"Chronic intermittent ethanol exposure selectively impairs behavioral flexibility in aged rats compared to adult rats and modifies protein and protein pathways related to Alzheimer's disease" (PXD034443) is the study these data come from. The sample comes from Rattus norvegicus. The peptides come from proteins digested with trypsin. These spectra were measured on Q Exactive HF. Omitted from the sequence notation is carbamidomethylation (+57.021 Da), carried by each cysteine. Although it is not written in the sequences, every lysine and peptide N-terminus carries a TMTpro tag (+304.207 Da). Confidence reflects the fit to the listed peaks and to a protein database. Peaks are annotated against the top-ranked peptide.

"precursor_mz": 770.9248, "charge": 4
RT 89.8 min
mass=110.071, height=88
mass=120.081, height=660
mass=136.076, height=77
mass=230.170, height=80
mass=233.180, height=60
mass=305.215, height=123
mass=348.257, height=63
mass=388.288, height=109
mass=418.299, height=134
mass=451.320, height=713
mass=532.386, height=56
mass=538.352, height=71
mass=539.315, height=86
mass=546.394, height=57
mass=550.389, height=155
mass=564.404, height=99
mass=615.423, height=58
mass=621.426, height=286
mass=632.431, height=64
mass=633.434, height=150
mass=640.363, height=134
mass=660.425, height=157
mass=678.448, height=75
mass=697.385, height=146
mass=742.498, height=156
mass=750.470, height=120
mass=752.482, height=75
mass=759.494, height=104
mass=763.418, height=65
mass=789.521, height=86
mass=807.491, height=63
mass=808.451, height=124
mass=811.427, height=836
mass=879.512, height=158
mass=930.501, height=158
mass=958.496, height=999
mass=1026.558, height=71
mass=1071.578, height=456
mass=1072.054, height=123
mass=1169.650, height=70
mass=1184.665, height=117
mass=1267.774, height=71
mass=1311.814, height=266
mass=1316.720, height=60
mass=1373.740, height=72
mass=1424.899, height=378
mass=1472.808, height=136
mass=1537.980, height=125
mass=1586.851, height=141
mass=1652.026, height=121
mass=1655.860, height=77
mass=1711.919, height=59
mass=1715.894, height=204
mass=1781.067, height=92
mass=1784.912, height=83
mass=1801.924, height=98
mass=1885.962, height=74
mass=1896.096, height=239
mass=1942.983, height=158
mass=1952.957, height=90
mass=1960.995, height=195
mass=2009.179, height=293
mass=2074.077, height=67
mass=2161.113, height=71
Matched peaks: y1 +K 451.320 | y2 +V 550.389 | y3 +Q 678.448 | y4 +E 807.491 | b4 763.418 | b8 1169.650 | b9 +F 1316.720 | b10 +G 1373.740 | b11 +V 1472.808 | b12 +N 1586.851 | b13 +E 1715.894 | b16 +STG 1960.995 | b17 +L 2074.077 | b18 +S 2161.113 | b14-H2O 1784.912 | b15-H2O 1885.962 | b16-H2O 1942.983 | b18-H2O(2+) 1072.054 | immonium H 110.071 | immonium F 120.081 | tag ion 305.215
Top candidate: TVEEVLGHFGVNESTGLSLEQVK 99%
Modifications: only the fixed ones
Formula: C124[13C]14H224N30[15N]4O44
Monoisotopic mass: 3079.6687 Da
Error: +0.5 ppm
Matched intensity: 32%
Backbone bonds with an ion: 14 of 22
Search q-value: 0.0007
Protein match: Sarcoplasmic/endoplasmic reticulum calcium ATPase 2 (Atp2a2, P11507)
Species: Rattus norvegicus